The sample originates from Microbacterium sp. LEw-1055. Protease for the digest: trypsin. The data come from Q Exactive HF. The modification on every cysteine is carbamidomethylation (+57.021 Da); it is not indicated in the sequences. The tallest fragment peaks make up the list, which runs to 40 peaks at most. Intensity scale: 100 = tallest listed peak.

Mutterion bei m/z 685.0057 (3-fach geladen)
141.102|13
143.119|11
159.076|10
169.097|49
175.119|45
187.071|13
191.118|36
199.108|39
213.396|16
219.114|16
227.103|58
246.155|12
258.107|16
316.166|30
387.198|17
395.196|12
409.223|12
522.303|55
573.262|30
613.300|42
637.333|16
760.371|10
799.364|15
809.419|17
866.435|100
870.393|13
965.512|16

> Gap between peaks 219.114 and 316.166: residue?
Measured gap 97.052 versus residue mass 97.053: a match to proline (P).

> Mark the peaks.
175.12 is y1+ +R, 246.16 is y2+ +A, 409.22 is y3+ +Y, 522.30 is y4+ +L, 637.33 is y5+ +D, 809.42 is y7+ +TA, 866.44 is y8+ +G, 965.51 is y9+ +V, 219.11 is b2+ +FA, 316.17 is b3+ +P, 613.30 is b6+ +EPA, 760.37 is b7+ +F, 191.12 is a2+, 141.10 is int AP-CO, 159.08 is int GT, 169.10 is int AP, 187.07 is int AD, 199.11 is int PE-CO, 227.10 is int PE, 258.11 is int AAD, 395.20 is int APEP

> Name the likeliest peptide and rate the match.
FAPEPAFAADAVGTADLYAR
Assignment confidence: 99%
Lower-ranked matches: -

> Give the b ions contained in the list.
b2, b3, b6 and b7.

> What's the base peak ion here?
m/z 866.435: y8+, the last 8 residues (GTADLYAR), charge 1+.

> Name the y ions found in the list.
y1, y2, y3, y4, y5, y7, y8 and y9.

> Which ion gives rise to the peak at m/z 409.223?
Peak m/z 409.223 -> y3+: the last 3 residues (YAR), charge 1+.